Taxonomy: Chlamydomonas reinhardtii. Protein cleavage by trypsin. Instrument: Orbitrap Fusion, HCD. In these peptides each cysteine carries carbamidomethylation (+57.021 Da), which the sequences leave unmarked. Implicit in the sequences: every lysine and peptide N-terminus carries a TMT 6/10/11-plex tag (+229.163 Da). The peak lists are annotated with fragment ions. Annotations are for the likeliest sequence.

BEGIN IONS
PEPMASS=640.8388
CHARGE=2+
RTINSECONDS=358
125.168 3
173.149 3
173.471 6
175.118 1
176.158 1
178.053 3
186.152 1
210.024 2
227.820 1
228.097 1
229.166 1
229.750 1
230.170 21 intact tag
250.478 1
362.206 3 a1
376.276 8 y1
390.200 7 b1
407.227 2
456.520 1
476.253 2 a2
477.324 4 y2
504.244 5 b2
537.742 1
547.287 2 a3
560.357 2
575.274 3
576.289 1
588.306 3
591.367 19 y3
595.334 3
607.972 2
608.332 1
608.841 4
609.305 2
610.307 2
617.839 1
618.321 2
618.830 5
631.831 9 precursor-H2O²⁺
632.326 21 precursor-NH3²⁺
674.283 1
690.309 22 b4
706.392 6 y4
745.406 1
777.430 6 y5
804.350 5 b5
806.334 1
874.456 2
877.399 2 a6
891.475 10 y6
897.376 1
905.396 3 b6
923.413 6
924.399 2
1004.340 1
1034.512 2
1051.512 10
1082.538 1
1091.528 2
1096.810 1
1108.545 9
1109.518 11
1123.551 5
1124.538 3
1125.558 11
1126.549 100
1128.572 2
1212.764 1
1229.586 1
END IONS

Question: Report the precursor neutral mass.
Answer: The neutral mass is 1279.663 Da, from (m/z − 1.00728) × 2.

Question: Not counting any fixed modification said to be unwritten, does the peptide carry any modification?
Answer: No modifications to list.

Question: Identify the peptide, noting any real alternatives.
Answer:
1) CNADNTK, almost certain

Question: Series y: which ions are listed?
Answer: y1, y2, y3, y4, y5 and y6.